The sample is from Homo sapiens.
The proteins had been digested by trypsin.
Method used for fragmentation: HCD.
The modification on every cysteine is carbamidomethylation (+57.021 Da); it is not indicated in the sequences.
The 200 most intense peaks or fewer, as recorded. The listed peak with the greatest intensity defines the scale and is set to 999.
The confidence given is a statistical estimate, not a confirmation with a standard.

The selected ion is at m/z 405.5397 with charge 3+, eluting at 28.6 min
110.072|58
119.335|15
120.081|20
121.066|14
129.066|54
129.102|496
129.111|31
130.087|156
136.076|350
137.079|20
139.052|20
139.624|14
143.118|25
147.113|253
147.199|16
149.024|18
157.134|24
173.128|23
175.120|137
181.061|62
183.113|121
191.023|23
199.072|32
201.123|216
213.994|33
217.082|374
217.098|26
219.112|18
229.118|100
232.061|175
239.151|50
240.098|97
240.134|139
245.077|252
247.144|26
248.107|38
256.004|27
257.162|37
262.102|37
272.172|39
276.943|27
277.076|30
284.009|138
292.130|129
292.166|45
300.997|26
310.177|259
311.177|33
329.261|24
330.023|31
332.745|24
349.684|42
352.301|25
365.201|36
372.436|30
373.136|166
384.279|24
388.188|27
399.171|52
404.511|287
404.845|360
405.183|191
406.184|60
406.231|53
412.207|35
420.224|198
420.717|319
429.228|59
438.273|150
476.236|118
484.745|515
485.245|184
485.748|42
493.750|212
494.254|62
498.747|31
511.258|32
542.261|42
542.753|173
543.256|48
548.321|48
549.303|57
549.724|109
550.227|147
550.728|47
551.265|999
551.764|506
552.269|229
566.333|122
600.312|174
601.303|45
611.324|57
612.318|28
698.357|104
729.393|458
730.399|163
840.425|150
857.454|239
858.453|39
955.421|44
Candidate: LDEQYQKYK
Confidence: 0.99
Not ruled out: n/a
Modified residues: none
Molecular formula: C55H83N13O18
Mass error: -0.5 ppm
Intensity explained: 67%
Protein match: Prefoldin subunit 3 (VBP1, P61758)
Precursor neutral mass: 1213.597 Da
Interpreted peaks: y1-H2O at 129.10, y1-NH3 at 130.09, imm(Y) at 136.08, imm(Y) 13C at 137.08, y1 at 147.11, a2 at 201.12, internal DE-CO at 217.08, b2 at 229.12, internal DE at 245.08, internal QK at 257.16, internal QY at 292.13, y2-H2O at 292.17, y2 at 310.18, y2 13C at 311.18, y5++ at 365.20, internal DEQ at 373.14, internal YQK at 420.22, y6-NH3++ at 420.72, y6++ at 429.23, y3 at 438.27, y7-H2O++ at 484.75, y7-H2O++ 13C at 485.25, y7-H2O++ 13C2 at 485.75, y7++ at 493.75, y7++ 13C at 494.25, y8-H2O++ at 542.26, y8-NH3++ at 542.75, y8-NH3++ 13C at 543.26, y4-H2O at 548.32, y4-NH3 at 549.30, y8++ at 551.27, y8++ 13C at 551.76, y8++ 13C2 at 552.27, y4 at 566.33, y5 at 729.39, y5 13C at 730.40, y6-NH3 at 840.43, y6 at 857.45, y6 13C at 858.45